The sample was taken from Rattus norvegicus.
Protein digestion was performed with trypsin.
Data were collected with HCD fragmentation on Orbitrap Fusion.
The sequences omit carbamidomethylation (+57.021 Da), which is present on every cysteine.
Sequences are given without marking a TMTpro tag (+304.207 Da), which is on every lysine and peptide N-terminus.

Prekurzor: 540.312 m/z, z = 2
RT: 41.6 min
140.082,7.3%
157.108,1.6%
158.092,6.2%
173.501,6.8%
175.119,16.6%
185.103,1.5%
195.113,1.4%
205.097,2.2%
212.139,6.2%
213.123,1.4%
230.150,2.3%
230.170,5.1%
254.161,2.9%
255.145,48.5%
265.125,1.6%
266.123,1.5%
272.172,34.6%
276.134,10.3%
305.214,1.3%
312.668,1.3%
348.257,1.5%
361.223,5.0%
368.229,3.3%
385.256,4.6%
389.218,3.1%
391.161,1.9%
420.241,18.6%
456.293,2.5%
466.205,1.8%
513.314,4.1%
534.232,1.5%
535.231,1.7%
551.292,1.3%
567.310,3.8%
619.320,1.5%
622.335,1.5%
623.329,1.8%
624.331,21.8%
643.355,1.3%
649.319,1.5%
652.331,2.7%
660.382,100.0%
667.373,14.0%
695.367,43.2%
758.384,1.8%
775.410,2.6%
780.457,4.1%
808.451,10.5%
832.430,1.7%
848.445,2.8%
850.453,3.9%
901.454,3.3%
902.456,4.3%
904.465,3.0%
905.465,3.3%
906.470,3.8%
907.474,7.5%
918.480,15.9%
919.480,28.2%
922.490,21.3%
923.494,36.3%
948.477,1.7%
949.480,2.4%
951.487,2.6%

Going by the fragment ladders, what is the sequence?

Since the precursor at m/z 540.312 has charge 2+, its neutral mass is 1078.609 Da.

y ladder (C-terminus first), start = water + proton (19.018):
y1 175.119: +156.101 = R
y2 272.172: +97.053 = P
y3 385.256: +113.084 = L/I
y4 456.293: +71.037 = A
y5 513.314: +57.021 = G
y6 660.382: +147.068 = F
Difference between MH+ and the last y ion: 419.23 = D with the terminal +304.21

b ions, from the N-terminus, starting at a proton (1.007):
b1 420.241: +419.234 = D with the terminal +304.21
b2 567.310: +147.069 = F
b3 624.331: +57.021 = G
b4 695.367: +71.036 = A
b5 808.451: +113.084 = L/I
Final b -> MH+ less water: 253.16 = possibly P + R (order not shown)

Peptide: DFGAIPR | calculated mass: 1078.610 Da. The mass differences alone cannot distinguish L from I.

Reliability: 99%
Ion assignments:
157.108 y1-H2O
158.092 y1-NH3
175.119 y1
205.097 int. FG
254.161 y2-H2O
255.145 y2-NH3
272.172 y2
276.134 int. FGA
305.214 tag ion
368.229 y3-NH3
385.256 y3
389.218 int. FGAI
420.241 b1
456.293 y4
513.314 y5
567.310 b2
624.331 b3
643.355 y6-NH3
660.382 y6
667.373 a4
695.367 b4
780.457 a5
808.451 b5